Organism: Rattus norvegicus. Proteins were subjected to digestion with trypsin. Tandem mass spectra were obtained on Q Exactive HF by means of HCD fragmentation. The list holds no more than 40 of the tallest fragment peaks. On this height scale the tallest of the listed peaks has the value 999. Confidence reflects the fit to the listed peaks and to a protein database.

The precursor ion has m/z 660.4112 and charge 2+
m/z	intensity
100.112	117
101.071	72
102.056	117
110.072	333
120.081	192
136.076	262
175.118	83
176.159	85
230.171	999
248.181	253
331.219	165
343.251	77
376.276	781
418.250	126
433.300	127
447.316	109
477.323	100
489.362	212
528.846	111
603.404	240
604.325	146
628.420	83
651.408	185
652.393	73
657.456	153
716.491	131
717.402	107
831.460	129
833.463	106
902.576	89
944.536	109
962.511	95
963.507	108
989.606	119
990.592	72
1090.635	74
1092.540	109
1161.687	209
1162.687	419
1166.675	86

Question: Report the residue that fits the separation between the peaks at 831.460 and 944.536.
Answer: Peak-to-peak difference 113.076; matches leucine or isoleucine (L/I), residue mass 113.084.

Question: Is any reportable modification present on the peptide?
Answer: Modified: yes (a TMT 6/10/11-plex tag on the N-terminus and a TMT 6/10/11-plex tag on K7).

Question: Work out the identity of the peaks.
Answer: 376.276: y1, 489.362: y2, 603.404: y3, 716.491: y4, 902.576: y5, 989.606: y6, 331.219: b1, 418.250: b2, 604.325: b3, 717.402: b4, 831.460: b5, 944.536: b6, 651.408: parent-H2O++, 230.171: whole tag

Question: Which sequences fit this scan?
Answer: (+229.16)-TSWINLK(+229.16), 99%

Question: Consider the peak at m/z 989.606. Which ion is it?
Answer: Ion: y6. m/z: 989.606. Corresponds to the last 6 residues (SWINLK), charge 1+.

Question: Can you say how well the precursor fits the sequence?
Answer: Since the calculated m/z is 660.4080, the error works out to +4.8 ppm.

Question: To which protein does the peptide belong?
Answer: Utrophin (Utrn, G3V7L1), residues 2409 to 2415.

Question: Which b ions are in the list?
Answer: b1, b2, b3, b4, b5 and b6.